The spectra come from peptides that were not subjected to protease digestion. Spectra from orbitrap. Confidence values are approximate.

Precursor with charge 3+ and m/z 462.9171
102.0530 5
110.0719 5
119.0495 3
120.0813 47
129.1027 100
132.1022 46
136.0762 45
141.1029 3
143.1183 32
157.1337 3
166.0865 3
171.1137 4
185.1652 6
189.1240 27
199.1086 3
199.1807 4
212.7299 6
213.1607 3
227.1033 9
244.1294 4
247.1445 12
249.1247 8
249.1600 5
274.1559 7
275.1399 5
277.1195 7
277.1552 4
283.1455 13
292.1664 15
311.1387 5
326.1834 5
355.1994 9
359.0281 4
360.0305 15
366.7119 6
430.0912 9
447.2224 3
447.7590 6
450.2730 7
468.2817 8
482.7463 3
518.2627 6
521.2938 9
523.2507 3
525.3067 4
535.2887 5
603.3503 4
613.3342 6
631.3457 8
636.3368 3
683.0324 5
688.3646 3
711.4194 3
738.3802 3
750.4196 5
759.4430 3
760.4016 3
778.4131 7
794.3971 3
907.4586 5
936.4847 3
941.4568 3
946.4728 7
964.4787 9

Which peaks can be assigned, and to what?
132.1022: y1 +L
189.1240: y2 +G
292.1664: b2 +KY
518.2627: b4 +PE
759.4430: b6 +KL
535.2887: b8^2 +YF
171.1137: y2-H2O
447.2224: y4-H2O
274.1559: b2-H2O
275.1399: b2-NH3
355.1994: internal PEK
468.2817: internal PEKL
631.3457: internal PEKLY
778.4131: internal PEKLYF
120.0813: immonium F
136.0762: immonium Y

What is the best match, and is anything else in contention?
KYPEKLYFEGL
Confidence: 0.95
Other candidates: KYPELKYFEGL - 0.05
These differ by one swap of neighbours.

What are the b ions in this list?
b2, b4, b6 and b8.